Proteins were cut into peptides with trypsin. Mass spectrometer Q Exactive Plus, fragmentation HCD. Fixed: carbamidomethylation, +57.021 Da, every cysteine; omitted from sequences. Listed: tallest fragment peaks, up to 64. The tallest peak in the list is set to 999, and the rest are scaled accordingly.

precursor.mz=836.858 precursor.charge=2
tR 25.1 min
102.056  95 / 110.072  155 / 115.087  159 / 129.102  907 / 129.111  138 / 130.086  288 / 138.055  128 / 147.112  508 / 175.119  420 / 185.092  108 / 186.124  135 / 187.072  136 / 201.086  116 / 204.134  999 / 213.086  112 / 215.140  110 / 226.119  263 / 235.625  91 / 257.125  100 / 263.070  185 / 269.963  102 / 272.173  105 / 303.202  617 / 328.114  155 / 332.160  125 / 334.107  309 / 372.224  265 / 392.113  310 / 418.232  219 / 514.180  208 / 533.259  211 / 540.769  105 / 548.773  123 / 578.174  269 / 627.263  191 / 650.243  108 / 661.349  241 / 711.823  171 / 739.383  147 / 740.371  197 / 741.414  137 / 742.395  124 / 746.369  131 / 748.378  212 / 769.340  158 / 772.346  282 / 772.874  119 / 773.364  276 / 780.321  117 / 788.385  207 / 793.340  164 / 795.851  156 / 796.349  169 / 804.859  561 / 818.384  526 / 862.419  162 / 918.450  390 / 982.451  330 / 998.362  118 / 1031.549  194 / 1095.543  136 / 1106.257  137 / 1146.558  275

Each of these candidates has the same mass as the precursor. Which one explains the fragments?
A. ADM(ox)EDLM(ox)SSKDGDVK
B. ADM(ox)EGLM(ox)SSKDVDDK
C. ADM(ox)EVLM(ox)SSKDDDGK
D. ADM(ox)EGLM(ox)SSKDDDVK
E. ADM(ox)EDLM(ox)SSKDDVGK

Answer: E (ADM(ox)EDLM(ox)SSKDDVGK).

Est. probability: 99%
Interpreted peaks: y2 204.134, y1-H2O 129.102, y3 303.202, prec-CH4SO^2 804.859, y8-NH3 818.384, y1 147.112, y9-CH4SO 918.450, y9 982.451, int. DM(ox)E 392.113, b3 334.107, y1-NH3 130.086, y11-CH4SO 1146.558, b5 578.174, y6 661.349, y4 418.232, y7 748.378, y5 533.259, b5-CH4SO 514.180, b6-CH4SO 627.263, y10 1095.543, b2 187.072, y2-H2O 186.124, imm(E) 102.056